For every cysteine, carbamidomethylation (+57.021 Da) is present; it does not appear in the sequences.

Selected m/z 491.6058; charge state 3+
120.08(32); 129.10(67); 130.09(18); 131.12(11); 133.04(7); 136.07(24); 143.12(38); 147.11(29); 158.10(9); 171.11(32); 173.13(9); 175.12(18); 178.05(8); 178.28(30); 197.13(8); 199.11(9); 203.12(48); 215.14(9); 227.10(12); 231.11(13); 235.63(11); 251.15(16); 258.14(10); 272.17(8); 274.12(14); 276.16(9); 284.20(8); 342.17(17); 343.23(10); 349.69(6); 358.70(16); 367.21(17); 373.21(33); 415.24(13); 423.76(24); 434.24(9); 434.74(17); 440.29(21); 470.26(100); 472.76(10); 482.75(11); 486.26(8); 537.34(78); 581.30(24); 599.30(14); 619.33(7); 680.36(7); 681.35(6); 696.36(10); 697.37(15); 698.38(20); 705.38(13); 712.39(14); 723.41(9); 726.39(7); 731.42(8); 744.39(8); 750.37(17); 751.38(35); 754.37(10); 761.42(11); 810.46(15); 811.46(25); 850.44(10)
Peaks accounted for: 147.11 -> y(1) +K | 276.16 -> y(2) +E | 373.21 -> y(3) +P | 470.26 -> y(4) +P | 235.63 -> y(4)++ | 599.30 -> y(5) +E | 712.39 -> y(6) +L | 761.42 -> b(6) | 129.10 -> y(1)-H2O | 130.09 -> y(1)-NH3 | 258.14 -> y(2)-H2O | 581.30 -> y(5)-H2O | 744.39 -> b(6)-NH3 | 120.08 -> imm F
Shortlist:
  KIKDEFLEPPEK - firm, 99%
Modified residues: none
Formula: C68H109N15O21
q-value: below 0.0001
Species: Mus musculus
Order not shown by the fragments: K1-F6

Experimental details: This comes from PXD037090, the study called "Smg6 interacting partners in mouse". The sample was taken from Mus musculus. Sample details: material: chromatoid body from testis; genotype: Smg6 germ-cell conditional knockout (Ngn3-Cre); extract: DDX4 immunoprecipitation (chromatoid body isolation). The sample was digested using trypsin. Tandem mass spectra were obtained on LTQ Orbitrap Elite by means of HCD fragmentation.